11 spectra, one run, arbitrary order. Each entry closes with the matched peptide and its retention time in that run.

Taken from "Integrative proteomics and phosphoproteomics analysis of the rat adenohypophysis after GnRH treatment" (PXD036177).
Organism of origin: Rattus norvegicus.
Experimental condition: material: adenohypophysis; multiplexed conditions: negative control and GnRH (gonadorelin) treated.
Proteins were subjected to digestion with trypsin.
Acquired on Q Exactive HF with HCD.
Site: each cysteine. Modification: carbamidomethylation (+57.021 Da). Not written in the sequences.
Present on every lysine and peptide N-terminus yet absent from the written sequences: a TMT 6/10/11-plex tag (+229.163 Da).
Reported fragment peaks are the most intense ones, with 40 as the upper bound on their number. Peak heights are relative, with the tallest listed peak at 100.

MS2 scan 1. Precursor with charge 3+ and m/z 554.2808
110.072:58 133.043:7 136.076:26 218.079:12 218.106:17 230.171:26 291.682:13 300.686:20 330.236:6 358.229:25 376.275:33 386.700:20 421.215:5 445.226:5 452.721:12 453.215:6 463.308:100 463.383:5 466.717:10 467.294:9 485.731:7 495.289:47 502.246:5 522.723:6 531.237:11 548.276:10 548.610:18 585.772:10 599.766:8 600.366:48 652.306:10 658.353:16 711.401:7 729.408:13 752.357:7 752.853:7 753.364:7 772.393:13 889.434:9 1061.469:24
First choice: QHYNCEHSK, 0.99
Annotation:
110.072 58 imm H
133.043 7 imm C(cam)
136.076 26 imm Y
218.079 12 ?
218.106 17 ?
230.171 26 whole tag
291.682 13 y3-H2O++
300.686 20 y3++
330.236 6 a1
358.229 25 b1
376.275 33 y1
386.700 20 b4++
421.215 5 ?
445.226 5 y5++
452.721 12 ?
453.215 6 ?
463.308 100 y2
463.383 5 ?
466.717 10 b5++
467.294 9 a2
485.731 7 ?
495.289 47 b2
502.246 5 y6++
522.723 6 b6-NH3++
531.237 11 b6++
548.276 10 prec-H2O+++
548.610 18 prec-NH3+++
585.772 10 ?
599.766 8 b7++
600.366 48 y3
652.306 10 y8++
658.353 16 b3
711.401 7 y4-H2O
729.408 13 y4
752.357 7 ?
752.853 7 ?
753.364 7 ?
772.393 13 b4
889.434 9 y5
1061.469 24 b6
tR = 7.6 min

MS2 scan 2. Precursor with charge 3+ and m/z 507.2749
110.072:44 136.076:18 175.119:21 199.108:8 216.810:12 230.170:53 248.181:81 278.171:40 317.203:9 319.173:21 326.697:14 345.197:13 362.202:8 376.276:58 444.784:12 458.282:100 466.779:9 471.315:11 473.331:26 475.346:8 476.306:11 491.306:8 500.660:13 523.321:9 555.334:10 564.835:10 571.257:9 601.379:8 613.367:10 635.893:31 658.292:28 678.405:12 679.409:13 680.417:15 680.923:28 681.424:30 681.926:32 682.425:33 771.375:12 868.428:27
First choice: DLPPPISHDGSR, 0.99
Annotation:
110.072 44 imm H
136.076 18 ?
175.119 21 y1
199.108 8 ?
216.810 12 ?
230.170 53 whole tag
248.181 81 ?
278.171 40 ?
317.203 9 a1
319.173 21 y3
326.697 14 ?
345.197 13 b1
362.202 8 ?
376.276 58 ?
444.784 12 ?
458.282 100 b2
466.779 9 ?
471.315 11 ?
473.331 26 ?
475.346 8 ?
476.306 11 ?
491.306 8 ?
500.660 13 ?
523.321 9 ?
555.334 10 b3
564.835 10 ?
571.257 9 y5
601.379 8 ?
613.367 10 ?
635.893 31 ?
658.292 28 y6
678.405 12 ?
679.409 13 ?
680.417 15 ?
680.923 28 ?
681.424 30 ?
681.926 32 ?
682.425 33 ?
771.375 12 y7
868.428 27 y8
tR = 24.3 min

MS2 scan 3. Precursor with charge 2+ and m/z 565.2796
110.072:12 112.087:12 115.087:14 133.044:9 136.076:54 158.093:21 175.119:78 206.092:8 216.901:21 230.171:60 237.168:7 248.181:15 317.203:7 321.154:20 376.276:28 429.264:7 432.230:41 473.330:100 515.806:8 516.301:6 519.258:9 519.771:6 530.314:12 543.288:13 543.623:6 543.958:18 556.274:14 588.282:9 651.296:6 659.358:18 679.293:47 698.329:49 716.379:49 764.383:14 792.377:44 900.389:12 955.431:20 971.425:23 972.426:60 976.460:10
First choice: SDSCLYR, 0.99
Annotation:
110.072 12 ?
112.087 12 imm R-NH3
115.087 14 ?
133.044 9 imm C(cam)
136.076 54 imm Y
158.093 21 y1-NH3
175.119 78 y1
206.092 8 ?
216.901 21 ?
230.171 60 whole tag
237.168 7 ?
248.181 15 ?
317.203 7 b1
321.154 20 y2-NH3
376.276 28 ?
429.264 7 ?
432.230 41 b2
473.330 100 ?
515.806 8 ?
516.301 6 ?
519.258 9 b3
519.771 6 ?
530.314 12 ?
543.288 13 ?
543.623 6 ?
543.958 18 ?
556.274 14 prec-H2O++
588.282 9 ?
651.296 6 a4
659.358 18 ?
679.293 47 b4
698.329 49 y5
716.379 49 ?
764.383 14 a5
792.377 44 b5
900.389 12 ?
955.431 20 ?
971.425 23 ?
972.426 60 ?
976.460 10 ?
tR = 17.2 min

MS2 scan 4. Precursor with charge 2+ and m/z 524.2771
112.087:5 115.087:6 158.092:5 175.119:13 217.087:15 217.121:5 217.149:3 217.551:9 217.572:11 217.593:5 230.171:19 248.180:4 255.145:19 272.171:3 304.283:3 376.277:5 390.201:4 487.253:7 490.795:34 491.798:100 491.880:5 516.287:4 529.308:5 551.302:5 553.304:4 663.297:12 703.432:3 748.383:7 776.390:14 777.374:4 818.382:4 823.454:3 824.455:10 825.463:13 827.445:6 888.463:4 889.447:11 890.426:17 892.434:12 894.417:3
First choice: CESGLPR, 0.98
Annotation:
112.087 5 imm R-NH3
115.087 6 ?
158.092 5 y1-NH3
175.119 13 y1
217.087 15 ?
217.121 5 ?
217.149 3 ?
217.551 9 ?
217.572 11 ?
217.593 5 ?
230.171 19 whole tag
248.180 4 ?
255.145 19 y2-NH3
272.171 3 y2
304.283 3 ?
376.277 5 ?
390.201 4 b1
487.253 7 ?
490.795 34 ?
491.798 100 ?
491.880 5 ?
516.287 4 ?
529.308 5 y5
551.302 5 ?
553.304 4 ?
663.297 12 b4
703.432 3 ?
748.383 7 ?
776.390 14 ?
777.374 4 ?
818.382 4 ?
823.454 3 ?
824.455 10 ?
825.463 13 ?
827.445 6 ?
888.463 4 ?
889.447 11 ?
890.426 17 ?
892.434 12 ?
894.417 3 ?
tR = 15.8 min

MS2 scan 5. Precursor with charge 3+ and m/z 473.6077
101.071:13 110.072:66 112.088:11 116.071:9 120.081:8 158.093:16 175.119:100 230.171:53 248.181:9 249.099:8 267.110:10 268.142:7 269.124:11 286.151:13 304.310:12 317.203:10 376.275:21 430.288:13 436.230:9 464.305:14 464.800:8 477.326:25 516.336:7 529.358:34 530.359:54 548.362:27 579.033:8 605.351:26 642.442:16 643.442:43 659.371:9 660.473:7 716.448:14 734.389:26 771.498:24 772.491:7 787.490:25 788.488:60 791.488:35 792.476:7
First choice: FIDEHATK, 0.99
Annotation:
101.071 13 ?
110.072 66 imm H
112.088 11 ?
116.071 9 ?
120.081 8 imm F
158.093 16 ?
175.119 100 ?
230.171 53 whole tag
248.181 9 ?
249.099 8 ?
267.110 10 ?
268.142 7 ?
269.124 11 ?
286.151 13 ?
304.310 12 ?
317.203 10 ?
376.275 21 y1
430.288 13 ?
436.230 9 b5++
464.305 14 ?
464.800 8 ?
477.326 25 y2
516.336 7 ?
529.358 34 ?
530.359 54 y3-H2O
548.362 27 y3
579.033 8 ?
605.351 26 b3
642.442 16 ?
643.442 43 ?
659.371 9 ?
660.473 7 ?
716.448 14 ?
734.389 26 b4
771.498 24 ?
772.491 7 ?
787.490 25 ?
788.488 60 ?
791.488 35 ?
792.476 7 ?
tR = 26.5 min

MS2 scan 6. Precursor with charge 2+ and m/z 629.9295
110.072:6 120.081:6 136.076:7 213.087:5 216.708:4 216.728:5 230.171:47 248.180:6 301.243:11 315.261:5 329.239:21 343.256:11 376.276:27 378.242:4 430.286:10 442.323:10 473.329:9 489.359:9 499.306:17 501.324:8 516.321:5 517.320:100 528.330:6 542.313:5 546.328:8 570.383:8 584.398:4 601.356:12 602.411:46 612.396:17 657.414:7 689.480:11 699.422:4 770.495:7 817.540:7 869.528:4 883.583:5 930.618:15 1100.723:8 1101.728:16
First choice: VLQSIIK, 0.90; or VLQSLLK, 0.05
I/L variants: identical fragment masses.
Annotation under the best match:
110.072 6 ?
120.081 6 ?
136.076 7 ?
213.087 5 ?
216.708 4 ?
216.728 5 ?
230.171 47 whole tag
248.180 6 ?
301.243 11 a1
315.261 5 ?
329.239 21 b1
343.256 11 ?
376.276 27 y1
378.242 4 ?
430.286 10 ?
442.323 10 b2
473.329 9 ?
489.359 9 y2
499.306 17 ?
501.324 8 ?
516.321 5 ?
517.320 100 ?
528.330 6 ?
542.313 5 ?
546.328 8 ?
570.383 8 b3
584.398 4 ?
601.356 12 ?
602.411 46 ?
612.396 17 ?
657.414 7 b4
689.480 11 y4
699.422 4 ?
770.495 7 b5
817.540 7 y5
869.528 4 ?
883.583 5 b6
930.618 15 y6
1100.723 8 ?
1101.728 16 ?
tR = 45.6 min

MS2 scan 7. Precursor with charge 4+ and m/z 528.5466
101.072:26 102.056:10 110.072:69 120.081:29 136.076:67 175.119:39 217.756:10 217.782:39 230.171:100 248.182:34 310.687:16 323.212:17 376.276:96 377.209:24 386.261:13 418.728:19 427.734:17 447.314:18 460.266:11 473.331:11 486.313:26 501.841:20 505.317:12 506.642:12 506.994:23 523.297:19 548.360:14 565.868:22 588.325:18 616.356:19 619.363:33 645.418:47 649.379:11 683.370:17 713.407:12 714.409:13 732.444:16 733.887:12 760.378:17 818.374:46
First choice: TEQDDYQKPTAK, 0.99
Annotation:
101.072 26 imm Q
102.056 10 imm E
110.072 69 ?
120.081 29 ?
136.076 67 imm Y
175.119 39 ?
217.756 10 ?
217.782 39 ?
230.171 100 whole tag
248.182 34 ?
310.687 16 ?
323.212 17 y4++
376.276 96 y1
377.209 24 ?
386.261 13 ?
418.728 19 ?
427.734 17 ?
447.314 18 y2
460.266 11 b2
473.331 11 ?
486.313 26 ?
501.841 20 y5++
505.317 12 ?
506.642 12 ?
506.994 23 ?
523.297 19 ?
548.360 14 y3
565.868 22 y6++
588.325 18 b3
616.356 19 ?
619.363 33 ?
645.418 47 y4
649.379 11 ?
683.370 17 ?
713.407 12 ?
714.409 13 ?
732.444 16 ?
733.887 12 b8++
760.378 17 ?
818.374 46 b5
tR = 21.4 min

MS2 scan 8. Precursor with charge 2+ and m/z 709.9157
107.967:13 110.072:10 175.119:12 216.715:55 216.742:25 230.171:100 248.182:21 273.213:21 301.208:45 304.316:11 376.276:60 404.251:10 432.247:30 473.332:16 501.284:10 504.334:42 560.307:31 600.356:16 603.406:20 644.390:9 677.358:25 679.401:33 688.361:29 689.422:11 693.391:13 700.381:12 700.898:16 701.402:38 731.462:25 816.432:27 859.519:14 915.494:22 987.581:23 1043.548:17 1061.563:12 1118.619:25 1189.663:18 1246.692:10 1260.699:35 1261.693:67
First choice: AMQQQVQK, 0.99
Annotation:
107.967 13 ?
110.072 10 ?
175.119 12 ?
216.715 55 ?
216.742 25 ?
230.171 100 whole tag
248.182 21 ?
273.213 21 a1
301.208 45 b1
304.316 11 ?
376.276 60 y1
404.251 10 a2
432.247 30 b2
473.332 16 ?
501.284 10 ?
504.334 42 y2
560.307 31 b3
600.356 16 ?
603.406 20 y3
644.390 9 ?
677.358 25 ?
679.401 33 ?
688.361 29 b4
689.422 11 ?
693.391 13 ?
700.381 12 ?
700.898 16 prec-H2O++
701.402 38 prec-NH3++
731.462 25 y4
816.432 27 b5
859.519 14 y5
915.494 22 b6
987.581 23 y6
1043.548 17 b7
1061.563 12 ?
1118.619 25 y7
1189.663 18 ?
1246.692 10 ?
1260.699 35 ?
1261.693 67 ?
tR = 19.6 min

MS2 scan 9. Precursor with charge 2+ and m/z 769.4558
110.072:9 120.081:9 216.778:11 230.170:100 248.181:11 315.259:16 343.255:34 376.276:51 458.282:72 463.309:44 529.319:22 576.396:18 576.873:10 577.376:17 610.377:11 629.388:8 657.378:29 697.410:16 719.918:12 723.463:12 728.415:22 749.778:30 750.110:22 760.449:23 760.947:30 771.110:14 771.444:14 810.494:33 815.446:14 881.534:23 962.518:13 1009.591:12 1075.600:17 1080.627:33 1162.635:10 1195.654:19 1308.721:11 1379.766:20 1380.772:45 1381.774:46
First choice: LDAQASFLSK, 0.99
Annotation:
110.072 9 ?
120.081 9 imm F
216.778 11 ?
230.170 100 whole tag
248.181 11 ?
315.259 16 a1
343.255 34 b1
376.276 51 y1
458.282 72 b2
463.309 44 y2
529.319 22 b3
576.396 18 y3
576.873 10 ?
577.376 17 ?
610.377 11 ?
629.388 8 a4
657.378 29 b4
697.410 16 ?
719.918 12 ?
723.463 12 y4
728.415 22 b5
749.778 30 ?
750.110 22 ?
760.449 23 prec-H2O++
760.947 30 prec-NH3++
771.110 14 ?
771.444 14 ?
810.494 33 y5
815.446 14 b6
881.534 23 y6
962.518 13 b7
1009.591 12 y7
1075.600 17 b8
1080.627 33 y8
1162.635 10 b9
1195.654 19 y9
1308.721 11 ?
1379.766 20 ?
1380.772 45 ?
1381.774 46 ?
tR = 43.9 min

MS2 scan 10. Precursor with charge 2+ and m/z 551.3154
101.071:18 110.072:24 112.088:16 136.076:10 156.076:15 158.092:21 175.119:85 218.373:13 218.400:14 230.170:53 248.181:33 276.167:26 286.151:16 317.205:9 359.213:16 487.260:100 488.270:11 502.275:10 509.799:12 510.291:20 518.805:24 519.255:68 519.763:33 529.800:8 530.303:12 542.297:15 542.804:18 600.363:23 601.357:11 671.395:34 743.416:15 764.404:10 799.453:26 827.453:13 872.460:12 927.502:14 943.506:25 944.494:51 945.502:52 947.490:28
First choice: EQLAQQR, 0.98
Annotation:
101.071 18 imm Q
110.072 24 ?
112.088 16 imm R-NH3
136.076 10 ?
156.076 15 ?
158.092 21 y1-NH3
175.119 85 y1
218.373 13 ?
218.400 14 ?
230.170 53 whole tag
248.181 33 ?
276.167 26 ?
286.151 16 y2-NH3
317.205 9 ?
359.213 16 b1
487.260 100 ?
488.270 11 ?
502.275 10 y4
509.799 12 ?
510.291 20 ?
518.805 24 ?
519.255 68 ?
519.763 33 ?
529.800 8 ?
530.303 12 ?
542.297 15 ?
542.804 18 prec-NH3++
600.363 23 b3
601.357 11 ?
671.395 34 b4
743.416 15 y6
764.404 10 ?
799.453 26 b5
827.453 13 ?
872.460 12 ?
927.502 14 b6
943.506 25 ?
944.494 51 ?
945.502 52 ?
947.490 28 ?
tR = 12.2 min

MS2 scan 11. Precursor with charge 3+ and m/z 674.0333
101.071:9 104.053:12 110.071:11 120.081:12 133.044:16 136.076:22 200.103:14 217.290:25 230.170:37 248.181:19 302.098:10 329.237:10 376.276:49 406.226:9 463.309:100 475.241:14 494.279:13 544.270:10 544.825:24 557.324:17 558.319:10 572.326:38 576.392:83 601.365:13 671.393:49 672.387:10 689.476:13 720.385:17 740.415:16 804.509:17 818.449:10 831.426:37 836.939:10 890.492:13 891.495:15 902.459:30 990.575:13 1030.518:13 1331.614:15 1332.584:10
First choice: VQDVCAQGEDILSK, 0.99
Annotation:
101.071 9 imm Q
104.053 12 ?
110.071 11 ?
120.081 12 ?
133.044 16 imm C(cam)
136.076 22 ?
200.103 14 internal AQ
217.290 25 ?
230.170 37 whole tag
248.181 19 ?
302.098 10 internal GED
329.237 10 b1
376.276 49 y1
406.226 9 ?
463.309 100 y2
475.241 14 ?
494.279 13 ?
544.270 10 ?
544.825 24 ?
557.324 17 ?
558.319 10 ?
572.326 38 b3
576.392 83 y3
601.365 13 ?
671.393 49 b4
672.387 10 ?
689.476 13 y4
720.385 17 ?
740.415 16 ?
804.509 17 y5
818.449 10 ?
831.426 37 b5
836.939 10 ?
890.492 13 ?
891.495 15 ?
902.459 30 b6
990.575 13 y7
1030.518 13 b7
1331.614 15 b10
1332.584 10 ?
tR = 41.5 min